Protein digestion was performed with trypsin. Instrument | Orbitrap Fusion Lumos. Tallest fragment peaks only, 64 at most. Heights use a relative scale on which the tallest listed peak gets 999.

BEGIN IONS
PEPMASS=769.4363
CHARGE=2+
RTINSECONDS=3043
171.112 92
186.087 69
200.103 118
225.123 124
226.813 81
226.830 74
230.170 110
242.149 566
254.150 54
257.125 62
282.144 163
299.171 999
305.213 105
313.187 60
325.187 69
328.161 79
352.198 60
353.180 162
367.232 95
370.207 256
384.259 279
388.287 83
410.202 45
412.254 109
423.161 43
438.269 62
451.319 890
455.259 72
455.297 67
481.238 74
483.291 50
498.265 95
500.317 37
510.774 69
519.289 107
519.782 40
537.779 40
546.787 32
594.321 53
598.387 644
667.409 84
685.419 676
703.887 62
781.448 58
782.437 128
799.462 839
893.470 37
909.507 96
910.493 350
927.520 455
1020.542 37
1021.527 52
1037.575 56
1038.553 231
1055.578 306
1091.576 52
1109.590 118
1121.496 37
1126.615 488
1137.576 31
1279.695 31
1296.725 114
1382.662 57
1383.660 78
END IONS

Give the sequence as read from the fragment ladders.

The precursor m/z of 769.4363 at charge 2+ translates to a neutral mass of 1536.858 Da.

From a start of water plus a proton (19.018), the y ions read from the C-terminal end:
y1 451.319: +432.301 = K(+304.21)
y2 598.387: +147.068 = F
y3 685.419: +87.032 = S
y4 799.462: +114.043 = N
y5 927.520: +128.058 = Q
y6 1055.578: +128.058 = Q
y7 1126.615: +71.037 = A
y9 1296.725: +170.110 = a gap (could be A + V, or G + L/I, in either order)
How far from the last y ion to MH+? 241.14 = a gap (could be L/I + Q, in either order)

Reading from the N-terminal end, the b series starts at a proton (1.007):
b2 242.149: +241.142 = a gap (could be L/I + Q, in either order)
b3 299.171: +57.022 = G
b4 412.254: +113.083 = L/I
b5 483.291: +71.037 = A

Sequence with mass gaps: {241.142}GLAQQNSFK[TMTpro]. I and L are not distinguished.

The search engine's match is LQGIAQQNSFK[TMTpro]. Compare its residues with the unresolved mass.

The gap of 241.142 is LQ, calculated 241.143.
The whole peptide comes to 1536.858 Da, against 1536.858 measured.

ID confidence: 0.99
Identified fragments: 171.112: GI internal | 186.087: QG internal | 200.103: AQ internal | 225.123: b2-NH3 | 242.149: b2 | 257.125: QQ internal | 282.144: b3-NH3 | 299.171: b3 | 305.213: tag ion | 313.187: IAQ internal | 328.161: AQQ internal | 370.207: QGIA internal | 384.259: a4 | 412.254: b4 | 451.319: y1 | 455.259: y5-H2O^2 | 455.297: a5 | 483.291: b5 | 519.289: y6-H2O^2 | 519.782: y6-NH3^2 | 594.321: b6-NH3 | 598.387: y2 | 667.409: y3-H2O | 685.419: y3 | 703.887: y10-H2O^2 | 781.448: y4-H2O | 782.437: y4-NH3 | 799.462: y4 | 909.507: y5-H2O | 910.493: y5-NH3 | 927.520: y5 | 1037.575: y6-H2O | 1038.553: y6-NH3 | 1055.578: y6 | 1109.590: y7-NH3 | 1126.615: y7 | 1279.695: y9-NH3 | 1296.725: y9